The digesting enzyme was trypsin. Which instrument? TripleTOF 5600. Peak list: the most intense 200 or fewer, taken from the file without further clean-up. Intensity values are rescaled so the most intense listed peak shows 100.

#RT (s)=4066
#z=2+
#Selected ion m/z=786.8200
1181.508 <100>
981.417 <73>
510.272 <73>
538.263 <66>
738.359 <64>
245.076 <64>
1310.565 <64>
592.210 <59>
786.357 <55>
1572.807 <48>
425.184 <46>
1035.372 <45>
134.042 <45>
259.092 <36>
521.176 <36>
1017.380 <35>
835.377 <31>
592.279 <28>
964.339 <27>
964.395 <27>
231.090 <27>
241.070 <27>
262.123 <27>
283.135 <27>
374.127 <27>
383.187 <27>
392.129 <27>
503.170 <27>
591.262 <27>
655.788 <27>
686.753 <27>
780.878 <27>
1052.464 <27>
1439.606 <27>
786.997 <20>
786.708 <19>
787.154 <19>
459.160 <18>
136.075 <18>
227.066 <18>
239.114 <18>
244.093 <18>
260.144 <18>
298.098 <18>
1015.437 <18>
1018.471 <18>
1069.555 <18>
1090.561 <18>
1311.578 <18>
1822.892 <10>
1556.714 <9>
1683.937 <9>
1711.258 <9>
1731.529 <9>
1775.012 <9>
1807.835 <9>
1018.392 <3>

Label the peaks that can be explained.
- y1, 134.042
- y3, 392.129
- y4, 521.176
- y5, 592.210
- y8, 964.339
- y9, 1035.372
- b3, 425.184
- b4, 538.263
- b6, 738.359
- b8, 981.417
- b9, 1052.464
- b10, 1181.508
- b11, 1310.565
- b12, 1439.606
- y2-H2O, 245.076
- y4-H2O, 503.170
- y9-H2O, 1017.380
- b5-NH3, 592.279
- b7-NH3, 835.377
- b8-NH3, 964.395
- a4, 510.272
- EN internal, 244.093
- EE internal, 259.092
- Y immonium, 136.075
- y9-H2O isotope, 1018.392
- b11 isotope, 1311.578

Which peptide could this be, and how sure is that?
{"YFNIAENEAEEED": 0.99}

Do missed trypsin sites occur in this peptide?
No missed cleavages.

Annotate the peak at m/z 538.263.
The ion b4 gives the peak at m/z 538.263; it corresponds to the first 4 residues (YFNI), charge 1+.

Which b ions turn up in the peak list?
b3, b4, b6, b8, b9, b10, b11 and b12.